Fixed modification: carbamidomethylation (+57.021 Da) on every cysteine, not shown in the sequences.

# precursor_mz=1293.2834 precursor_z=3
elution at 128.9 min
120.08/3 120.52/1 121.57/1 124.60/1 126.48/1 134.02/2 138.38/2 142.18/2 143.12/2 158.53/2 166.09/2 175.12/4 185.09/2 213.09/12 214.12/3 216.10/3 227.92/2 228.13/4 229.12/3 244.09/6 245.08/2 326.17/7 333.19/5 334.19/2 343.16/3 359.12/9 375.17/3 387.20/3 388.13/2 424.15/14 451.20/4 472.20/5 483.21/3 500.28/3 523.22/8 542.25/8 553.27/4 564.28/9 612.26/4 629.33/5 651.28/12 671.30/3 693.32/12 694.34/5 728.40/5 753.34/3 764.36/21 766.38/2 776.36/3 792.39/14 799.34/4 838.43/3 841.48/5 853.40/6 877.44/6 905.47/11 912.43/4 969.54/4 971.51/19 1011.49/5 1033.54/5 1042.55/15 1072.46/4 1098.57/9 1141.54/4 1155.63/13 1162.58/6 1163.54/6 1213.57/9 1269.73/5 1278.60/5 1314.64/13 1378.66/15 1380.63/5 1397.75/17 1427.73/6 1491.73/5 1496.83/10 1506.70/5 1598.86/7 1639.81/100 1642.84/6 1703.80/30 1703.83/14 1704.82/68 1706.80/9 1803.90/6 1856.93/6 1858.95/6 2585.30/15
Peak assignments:
mz,ion
120.08,Imm-F
175.12,y1
326.17,internal PDL
343.16,internal VNE
359.12,internal DEN
375.17,internal M(+15.99)VQ
424.15,b3
451.20,y3
500.28,y4-CH4SO
523.22,b4
564.28,y4
629.33,y5-CH4SO
651.28,b5
693.32,y5
764.36,b6
792.39,y6
841.48,y7-CH4SO
877.44,b7
905.47,y7
969.54,y8-CH4SO
1033.54,y8
1098.57,y9-CH4SO
1162.58,y9
1378.66,y11
1427.73,y12-CH4SO
1491.73,y12
1639.81,y14-CH4SO
1703.80,y14
Interpretation: FEM(+15.99)VQILDENGNVVNEDLVPDLTDEQLVELM(+15.99)ER, high, 99%
Mods: oxidation on M3 and oxidation on M31 | Calculated mass: 3876.8285 Da | Precursor mass error: -0.0 ppm | Explained intensity: 46% | Backbone bonds with an ion: 16 of 32 | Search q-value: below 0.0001 | From protein: Pyruvate dehydrogenase E1 component subunit alpha (pdhA, P60089) | Taxon: Staphylococcus aureus

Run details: Source organism: Staphylococcus aureus. Proteins were cut into peptides with trypsin. Analysis was carried out on Orbitrap Fusion Lumos.